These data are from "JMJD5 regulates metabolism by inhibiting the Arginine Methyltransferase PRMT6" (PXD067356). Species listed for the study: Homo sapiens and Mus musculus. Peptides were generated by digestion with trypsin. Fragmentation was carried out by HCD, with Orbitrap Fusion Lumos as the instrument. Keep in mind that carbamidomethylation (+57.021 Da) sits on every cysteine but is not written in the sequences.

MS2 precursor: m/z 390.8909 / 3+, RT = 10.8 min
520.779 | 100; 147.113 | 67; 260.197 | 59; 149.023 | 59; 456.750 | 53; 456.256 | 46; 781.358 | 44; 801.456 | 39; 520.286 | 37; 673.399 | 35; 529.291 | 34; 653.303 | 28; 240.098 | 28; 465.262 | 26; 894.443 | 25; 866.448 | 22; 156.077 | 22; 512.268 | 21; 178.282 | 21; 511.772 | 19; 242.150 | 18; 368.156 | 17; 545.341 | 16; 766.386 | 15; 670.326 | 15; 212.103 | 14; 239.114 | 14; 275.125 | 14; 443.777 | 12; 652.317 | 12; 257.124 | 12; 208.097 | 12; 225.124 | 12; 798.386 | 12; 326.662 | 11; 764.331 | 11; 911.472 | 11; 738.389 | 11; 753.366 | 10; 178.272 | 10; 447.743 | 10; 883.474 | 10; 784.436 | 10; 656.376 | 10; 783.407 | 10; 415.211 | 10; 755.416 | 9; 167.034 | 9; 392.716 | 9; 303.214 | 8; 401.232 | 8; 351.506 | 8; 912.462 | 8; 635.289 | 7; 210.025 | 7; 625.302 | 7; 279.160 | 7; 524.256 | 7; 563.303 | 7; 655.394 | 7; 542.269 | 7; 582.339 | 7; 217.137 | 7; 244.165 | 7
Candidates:
1) LQQQQRELK, 0.99
Modified residues: none
Mass error: -0.7 ppm
Explained intensity: 53%
Backbone bonds with an ion: 7 of 8
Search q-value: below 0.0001
Fragment assignments: 520.779 = y8-NH3 2+; 147.113 = y1; 260.197 = y2; 456.750 = y7-NH3 2+; 456.256 = y7-H2O 2+; 801.456 = y6; 520.286 = y8-H2O 2+; 673.399 = y5; 529.291 = y8 2+; 465.262 = y7 2+; 894.443 = b7-NH3; 242.150 = b2; 545.341 = y4; 257.124 = QQ internal; 225.124 = b2-NH3; 911.472 = b7; 883.474 = a7; 784.436 = y6-NH3; 656.376 = y5-NH3; 392.716 = y6-NH3 2+; 401.232 = y6 2+; 655.394 = y5-H2O; 542.269 = QQRE internal